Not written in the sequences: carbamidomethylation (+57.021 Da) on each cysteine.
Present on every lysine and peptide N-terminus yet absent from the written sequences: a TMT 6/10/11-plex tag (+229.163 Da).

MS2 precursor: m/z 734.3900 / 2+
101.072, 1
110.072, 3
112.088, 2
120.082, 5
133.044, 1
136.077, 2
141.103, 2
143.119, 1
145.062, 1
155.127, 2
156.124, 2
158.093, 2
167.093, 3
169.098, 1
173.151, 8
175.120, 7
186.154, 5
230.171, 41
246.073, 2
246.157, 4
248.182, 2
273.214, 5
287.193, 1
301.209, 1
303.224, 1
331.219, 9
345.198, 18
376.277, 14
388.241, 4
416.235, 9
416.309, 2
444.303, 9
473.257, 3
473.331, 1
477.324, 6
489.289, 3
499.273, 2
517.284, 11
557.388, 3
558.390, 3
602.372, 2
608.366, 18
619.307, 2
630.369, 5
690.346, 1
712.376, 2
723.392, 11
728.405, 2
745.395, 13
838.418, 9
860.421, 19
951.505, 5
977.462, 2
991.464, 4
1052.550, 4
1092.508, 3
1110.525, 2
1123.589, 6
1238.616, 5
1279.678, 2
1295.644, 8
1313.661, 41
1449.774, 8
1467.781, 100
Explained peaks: 376.277 y(1), 477.324 y(2), 608.366 y(3), 723.392 y(4), 838.418 y(5), 951.505 y(6), 1052.550 y(7), 1123.589 y(8), 345.198 b(1), 416.235 b(2), 517.284 b(3), 630.369 b(4), 745.395 b(5), 860.421 b(6), 991.464 b(7), 1092.508 b(8), 499.273 b(3)-H2O, 388.241 a(2), 489.289 a(3), 602.372 a(4), 1467.781 prec, 230.171 whole tag
Ranked matches:
1. DATIDDMTK	confident
PTMs: only the fixed ones
Elemental formula: C56[13C]8H108N12[15N]2O22S
Theoretical neutral mass: 1466.7692 Da
Bonds covered: 8 of 8
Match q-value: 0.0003
Order taken from the database: none

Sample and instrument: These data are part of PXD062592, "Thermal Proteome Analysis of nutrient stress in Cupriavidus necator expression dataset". Sample source (organism): Cupriavidus necator H16. Recorded for this sample: strain: H16; material: cells. The digestion used trypsin. Instrument: Q Exactive. The software merged each recognised isotope cluster into one peak at charge 1.